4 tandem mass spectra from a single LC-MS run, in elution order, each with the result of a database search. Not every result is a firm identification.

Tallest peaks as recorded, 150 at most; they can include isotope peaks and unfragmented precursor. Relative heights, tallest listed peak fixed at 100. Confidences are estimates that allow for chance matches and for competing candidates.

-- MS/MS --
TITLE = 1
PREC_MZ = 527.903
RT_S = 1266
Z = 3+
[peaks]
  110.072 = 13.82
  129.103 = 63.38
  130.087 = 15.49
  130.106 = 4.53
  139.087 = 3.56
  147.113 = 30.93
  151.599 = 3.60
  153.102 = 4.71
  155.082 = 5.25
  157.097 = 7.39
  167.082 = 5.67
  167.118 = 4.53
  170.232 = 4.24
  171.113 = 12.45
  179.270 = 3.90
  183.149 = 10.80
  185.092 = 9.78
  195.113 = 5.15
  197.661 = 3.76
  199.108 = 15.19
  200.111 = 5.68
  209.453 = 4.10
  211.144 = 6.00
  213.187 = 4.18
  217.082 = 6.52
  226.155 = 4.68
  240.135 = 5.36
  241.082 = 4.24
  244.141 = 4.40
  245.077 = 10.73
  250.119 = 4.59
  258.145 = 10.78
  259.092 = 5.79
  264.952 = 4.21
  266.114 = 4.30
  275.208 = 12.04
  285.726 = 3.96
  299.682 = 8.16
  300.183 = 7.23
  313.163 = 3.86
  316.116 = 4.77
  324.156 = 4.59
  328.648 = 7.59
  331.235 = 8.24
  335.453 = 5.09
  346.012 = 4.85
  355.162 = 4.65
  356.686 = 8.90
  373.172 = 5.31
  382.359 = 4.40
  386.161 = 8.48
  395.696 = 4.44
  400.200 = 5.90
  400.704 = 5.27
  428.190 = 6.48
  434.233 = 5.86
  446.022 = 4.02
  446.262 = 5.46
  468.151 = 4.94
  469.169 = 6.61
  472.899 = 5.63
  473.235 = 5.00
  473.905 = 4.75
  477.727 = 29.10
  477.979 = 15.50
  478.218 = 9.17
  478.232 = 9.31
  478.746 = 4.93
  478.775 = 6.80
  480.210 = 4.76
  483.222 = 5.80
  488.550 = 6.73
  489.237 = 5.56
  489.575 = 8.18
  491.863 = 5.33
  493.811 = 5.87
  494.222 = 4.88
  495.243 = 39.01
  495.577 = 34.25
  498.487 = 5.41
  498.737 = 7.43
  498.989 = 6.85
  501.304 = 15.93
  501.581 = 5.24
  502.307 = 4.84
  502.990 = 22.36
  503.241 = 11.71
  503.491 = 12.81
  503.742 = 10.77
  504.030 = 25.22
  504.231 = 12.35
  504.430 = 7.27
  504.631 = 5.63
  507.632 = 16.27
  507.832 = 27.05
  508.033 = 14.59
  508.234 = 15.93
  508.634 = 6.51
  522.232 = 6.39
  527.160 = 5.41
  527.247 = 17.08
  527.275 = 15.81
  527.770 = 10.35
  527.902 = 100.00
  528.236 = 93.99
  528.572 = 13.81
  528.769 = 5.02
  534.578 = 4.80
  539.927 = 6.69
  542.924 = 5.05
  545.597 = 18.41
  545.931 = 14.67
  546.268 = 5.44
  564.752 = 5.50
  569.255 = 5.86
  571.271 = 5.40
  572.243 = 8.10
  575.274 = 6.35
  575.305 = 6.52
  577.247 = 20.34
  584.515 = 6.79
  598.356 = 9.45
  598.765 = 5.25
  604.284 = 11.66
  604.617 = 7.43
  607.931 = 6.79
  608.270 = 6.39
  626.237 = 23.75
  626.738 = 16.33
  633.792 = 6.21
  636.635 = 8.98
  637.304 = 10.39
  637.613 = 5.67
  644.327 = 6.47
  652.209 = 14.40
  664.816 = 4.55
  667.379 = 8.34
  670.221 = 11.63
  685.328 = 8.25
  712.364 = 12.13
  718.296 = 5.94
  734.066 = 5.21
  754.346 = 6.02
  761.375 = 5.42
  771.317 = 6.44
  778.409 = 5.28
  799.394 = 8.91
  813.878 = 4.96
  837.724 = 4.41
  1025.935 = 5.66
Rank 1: RSS(+79.97)DGSLSHEDLAK
Reliability: 55%
Could also be: RS(+79.97)SDGSLSHEDLAK, 40%
The fragments leave the site open.
Fragment annotation for the first candidate: 110.072 -> imm(H); 129.103 -> y1-H2O; 130.087 -> y1-NH3; 130.106 -> y1-H2O 13C; 147.113 -> y1; 240.135 -> int GSL-H2O; 244.141 -> b2; 258.145 -> int GSL; 313.163 -> b3-H3PO4; 331.235 -> y3; 356.686 -> y6^2+; 373.172 -> int DGSL; 400.200 -> y7^2+; 400.704 -> y7^2+ 13C; 428.190 -> b4-H3PO4; 446.262 -> y4; 469.169 -> int SHED; 495.243 -> prec-H3PO4^3+; 495.577 -> prec-H3PO4^3+ 13C; 522.232 -> prec-NH3^3+; 527.902 -> prec^3+; 528.236 -> prec^3+ 13C; 528.572 -> prec^3+ 13C2; 572.243 -> b6-H3PO4; 575.305 -> y5; 577.247 -> b11-H3PO4^2+; 626.237 -> b11^2+; 626.738 -> b11^2+ 13C; 633.792 -> b12-H3PO4^2+; 652.209 -> b6-H2O; 670.221 -> b6; 685.328 -> b7-H3PO4; 712.364 -> y6; 718.296 -> b13^2+; 799.394 -> y7

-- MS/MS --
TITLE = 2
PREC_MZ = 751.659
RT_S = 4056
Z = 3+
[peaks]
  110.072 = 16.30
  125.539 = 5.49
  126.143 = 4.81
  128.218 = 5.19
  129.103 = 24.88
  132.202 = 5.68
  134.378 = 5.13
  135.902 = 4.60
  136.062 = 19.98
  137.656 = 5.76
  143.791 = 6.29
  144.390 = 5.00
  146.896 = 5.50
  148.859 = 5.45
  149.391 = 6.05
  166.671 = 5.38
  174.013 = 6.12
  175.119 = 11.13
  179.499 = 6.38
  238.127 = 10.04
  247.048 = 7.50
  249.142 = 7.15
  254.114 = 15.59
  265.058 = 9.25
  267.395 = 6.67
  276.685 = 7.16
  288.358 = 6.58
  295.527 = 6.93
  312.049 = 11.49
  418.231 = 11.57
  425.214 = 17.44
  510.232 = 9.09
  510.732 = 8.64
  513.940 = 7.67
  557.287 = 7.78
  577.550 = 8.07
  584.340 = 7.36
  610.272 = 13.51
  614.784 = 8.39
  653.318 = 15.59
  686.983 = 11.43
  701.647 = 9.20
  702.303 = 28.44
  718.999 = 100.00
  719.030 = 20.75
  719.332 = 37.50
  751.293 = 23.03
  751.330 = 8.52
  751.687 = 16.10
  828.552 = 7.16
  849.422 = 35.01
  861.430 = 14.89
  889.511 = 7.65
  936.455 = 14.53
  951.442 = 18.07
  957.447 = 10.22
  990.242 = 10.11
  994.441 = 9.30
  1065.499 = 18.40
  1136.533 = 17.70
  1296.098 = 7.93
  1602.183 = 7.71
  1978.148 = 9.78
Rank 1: S(+79.97)PSANENSLHAESPGFSQASR
Reliability: 85%
Fragment annotation: 110.072 -> imm(H); 175.119 -> y1; 247.048 -> b2-H2O; 254.114 -> b3-H3PO4; 265.058 -> b2; 425.214 -> y8^2+; 510.232 -> b10-H3PO4^2+; 510.732 -> b10-H3PO4^2+ 13C; 610.272 -> b12-H3PO4^2+; 718.999 -> prec-H3PO4^3+; 719.332 -> prec-H3PO4^3+ 13C; 849.422 -> y8; 936.455 -> y9; 951.442 -> y18^2+; 1065.499 -> y10; 1136.533 -> y11

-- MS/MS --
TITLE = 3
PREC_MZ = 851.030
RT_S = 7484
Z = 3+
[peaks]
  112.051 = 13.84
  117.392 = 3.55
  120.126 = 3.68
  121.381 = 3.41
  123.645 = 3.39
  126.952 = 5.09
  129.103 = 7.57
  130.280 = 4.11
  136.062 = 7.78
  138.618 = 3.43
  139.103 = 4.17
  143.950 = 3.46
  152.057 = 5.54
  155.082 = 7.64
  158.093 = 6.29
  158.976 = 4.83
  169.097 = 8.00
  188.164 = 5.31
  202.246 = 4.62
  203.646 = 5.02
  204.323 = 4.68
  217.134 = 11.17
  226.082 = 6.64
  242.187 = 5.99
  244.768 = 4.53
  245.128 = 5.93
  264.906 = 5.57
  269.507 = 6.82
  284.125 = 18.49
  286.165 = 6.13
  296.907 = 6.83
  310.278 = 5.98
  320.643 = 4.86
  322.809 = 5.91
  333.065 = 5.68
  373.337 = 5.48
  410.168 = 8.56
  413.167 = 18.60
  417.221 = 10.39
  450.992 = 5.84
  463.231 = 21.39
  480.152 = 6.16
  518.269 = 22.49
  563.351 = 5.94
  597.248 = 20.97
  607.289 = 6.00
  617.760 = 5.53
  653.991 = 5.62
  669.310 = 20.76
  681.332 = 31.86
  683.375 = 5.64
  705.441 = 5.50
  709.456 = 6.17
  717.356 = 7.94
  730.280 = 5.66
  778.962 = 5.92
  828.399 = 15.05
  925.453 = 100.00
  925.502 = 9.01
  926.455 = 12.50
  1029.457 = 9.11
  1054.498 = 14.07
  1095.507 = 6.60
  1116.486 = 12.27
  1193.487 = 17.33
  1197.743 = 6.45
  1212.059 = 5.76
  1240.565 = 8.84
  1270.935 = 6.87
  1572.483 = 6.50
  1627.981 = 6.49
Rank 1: LKSVEDEMDS(+79.97)PGEEPFYTGQGR
Reliability: 50%
Could also be: LKS(+79.97)VEDEMDSPGEEPFYTGQGR, 40%
The fragments leave the site open.
Fragment annotation for the first candidate: 155.082 -> int PG; 158.093 -> y1-NH3; 217.134 -> int PF-CO; 242.187 -> b2; 245.128 -> int PF; 284.125 -> int PGE; 413.167 -> int PGEE; 417.221 -> y4; 463.231 -> y8^2+; 518.269 -> y5; 669.310 -> y12^2+; 681.332 -> y6; 828.399 -> y7; 925.453 -> y8; 926.455 -> y8 13C; 1029.457 -> b9-H2O; 1054.498 -> y9; 1116.486 -> b10-H3PO4; 1240.565 -> y11

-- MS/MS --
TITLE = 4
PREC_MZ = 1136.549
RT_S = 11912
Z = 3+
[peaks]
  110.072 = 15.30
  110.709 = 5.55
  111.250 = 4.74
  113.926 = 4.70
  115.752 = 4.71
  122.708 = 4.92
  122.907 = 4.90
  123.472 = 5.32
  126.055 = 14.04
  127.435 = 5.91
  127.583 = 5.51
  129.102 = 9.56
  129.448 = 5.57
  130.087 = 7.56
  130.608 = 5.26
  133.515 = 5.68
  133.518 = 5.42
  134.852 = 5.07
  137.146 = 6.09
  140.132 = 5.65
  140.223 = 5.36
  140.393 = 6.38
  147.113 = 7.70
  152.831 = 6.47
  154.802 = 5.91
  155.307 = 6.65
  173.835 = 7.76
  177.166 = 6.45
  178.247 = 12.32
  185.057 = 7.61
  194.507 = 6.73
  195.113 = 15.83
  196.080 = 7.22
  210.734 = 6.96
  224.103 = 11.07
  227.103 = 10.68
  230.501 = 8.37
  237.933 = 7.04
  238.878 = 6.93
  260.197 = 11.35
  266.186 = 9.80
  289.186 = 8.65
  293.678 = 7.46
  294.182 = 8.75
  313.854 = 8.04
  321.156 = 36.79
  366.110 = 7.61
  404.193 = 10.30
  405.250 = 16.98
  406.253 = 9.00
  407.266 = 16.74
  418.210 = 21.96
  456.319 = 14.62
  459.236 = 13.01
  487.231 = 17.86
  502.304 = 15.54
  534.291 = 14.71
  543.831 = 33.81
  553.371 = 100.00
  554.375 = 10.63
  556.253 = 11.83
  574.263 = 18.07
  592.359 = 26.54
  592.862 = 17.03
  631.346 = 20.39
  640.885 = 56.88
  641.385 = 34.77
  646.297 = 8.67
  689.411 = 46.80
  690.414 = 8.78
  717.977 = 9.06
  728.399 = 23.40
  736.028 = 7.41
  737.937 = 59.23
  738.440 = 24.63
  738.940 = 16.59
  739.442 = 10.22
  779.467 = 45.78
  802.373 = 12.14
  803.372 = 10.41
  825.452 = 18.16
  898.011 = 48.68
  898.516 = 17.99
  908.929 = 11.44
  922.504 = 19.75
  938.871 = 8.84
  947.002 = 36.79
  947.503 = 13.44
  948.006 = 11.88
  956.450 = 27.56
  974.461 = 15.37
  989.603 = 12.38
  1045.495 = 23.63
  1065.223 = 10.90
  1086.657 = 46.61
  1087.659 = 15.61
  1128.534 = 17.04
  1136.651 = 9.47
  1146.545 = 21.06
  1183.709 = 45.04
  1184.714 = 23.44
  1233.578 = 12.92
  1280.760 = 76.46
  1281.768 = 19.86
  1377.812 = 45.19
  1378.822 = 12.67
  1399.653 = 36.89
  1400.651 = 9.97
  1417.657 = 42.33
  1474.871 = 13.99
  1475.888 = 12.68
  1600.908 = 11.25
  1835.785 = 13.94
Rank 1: YSVHSIDTAATSTT(+79.97)PPGS(+79.97)PPPPPPLPEPPVLK
Reliability: 50%
Could also be: YSVHSIDTAATST(+79.97)TPPGS(+79.97)PPPPPPLPEPPVLK, 35%; YSVHSIDTAATS(+79.97)TTPPGS(+79.97)PPPPPPLPEPPVLK, 15%
The fragments leave the site open.
Fragment annotation for the first candidate: 110.072 -> imm(H); 129.102 -> y1-H2O; 130.087 -> y1-NH3; 147.113 -> y1; 195.113 -> int PP; 227.103 -> int PE; 260.197 -> y2; 294.182 -> int PPV; 405.250 -> int PPPL; 406.253 -> int PPPL 13C; 407.266 -> int PPVL; 456.319 -> y4; 459.236 -> a4; 487.231 -> b4; 502.304 -> int PPPPL; 534.291 -> int PPLPE; 543.831 -> y10^2+; 553.371 -> y5; 554.375 -> y5 13C; 556.253 -> b5-H2O; 574.263 -> b5; 592.359 -> y11^2+; 592.862 -> y11^2+ 13C; 631.346 -> int PPPLPE; 640.885 -> y12^2+; 641.385 -> y12^2+ 13C; 689.411 -> y13^2+; 737.937 -> y14^2+; 738.440 -> y14^2+ 13C; 738.940 -> y14^2+ 13C2; 739.442 -> y14^2+ 13C3; 779.467 -> y7; 802.373 -> b7; 803.372 -> b7 13C; 898.011 -> y18-H3PO4^2+; 898.516 -> y18-H3PO4^2+ 13C; 947.002 -> y18^2+; 947.503 -> y18^2+ 13C; 948.006 -> y18^2+ 13C2; 956.450 -> b9-H2O; 974.461 -> b9; 989.603 -> y9; 1045.495 -> b10; 1086.657 -> y10; 1087.659 -> y10 13C; 1128.534 -> b11-H2O; 1146.545 -> b11; 1183.709 -> y11; 1184.714 -> y11 13C; 1233.578 -> b12; 1280.760 -> y12; 1281.768 -> y12 13C; 1377.812 -> y13; 1378.822 -> y13 13C; 1417.657 -> b14-H3PO4; 1474.871 -> y14; 1600.908 -> y16-H3PO4; 1835.785 -> b18-H3PO4

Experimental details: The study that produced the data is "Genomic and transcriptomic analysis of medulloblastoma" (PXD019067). The specimen is from Mus musculus. Experimental condition: material: cerebellar neural progenitor cells (primary culture); extract: phosphopeptides. Enzyme: trypsin. Run on LTQ Orbitrap Elite.